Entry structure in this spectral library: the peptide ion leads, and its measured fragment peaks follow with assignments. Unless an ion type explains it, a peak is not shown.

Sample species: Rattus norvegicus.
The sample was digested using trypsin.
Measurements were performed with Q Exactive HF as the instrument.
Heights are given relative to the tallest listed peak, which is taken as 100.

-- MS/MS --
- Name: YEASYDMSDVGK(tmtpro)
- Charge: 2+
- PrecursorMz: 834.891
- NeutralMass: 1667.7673
ProductMz, Relative intensity [%], Ion
136.076, 56, immonium Y
159.076, 6, internal AS
201.087, 3, internal EA
223.108, 6, internal SY-28
251.100, 7, internal SY
265.118, 44, a2
270.108, 5, internal EAS-18
279.098, 10, internal YD
288.119, 3, internal EAS
293.113, 66, b2
305.215, 13, cleaved tag
316.096, 3, internal DMS-18
334.104, 4, internal DMS
364.151, 19, b3
366.130, 21, internal SYD
433.172, 15, b4-18
437.167, 11, internal ASYD
451.320, 32, y1
508.341, 100, y2
607.410, 18, y3
722.437, 10, y4
809.468, 15, y5
940.505, 3, y6
Posterior probability: 99%

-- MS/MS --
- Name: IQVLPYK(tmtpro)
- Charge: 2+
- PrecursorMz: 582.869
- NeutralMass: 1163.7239
ProductMz, Relative intensity [%], Ion
136.076, 2, immonium Y
185.165, 2, internal VL-28
200.139, 2, internal QV-28
213.160, 1, internal VL
214.155, 2, a2
225.123, 9, b2-17
228.134, 4, internal QV
242.150, 84, b2
305.214, 3, cleaved tag
323.208, 2, b3-18
324.192, 2, b3-17
341.218, 35, b3
451.320, 27, y1
614.383, 17, y2
693.426, 2, y3-18
711.436, 100, y3
824.520, 12, y4
923.589, 4, y5
Posterior probability: 99%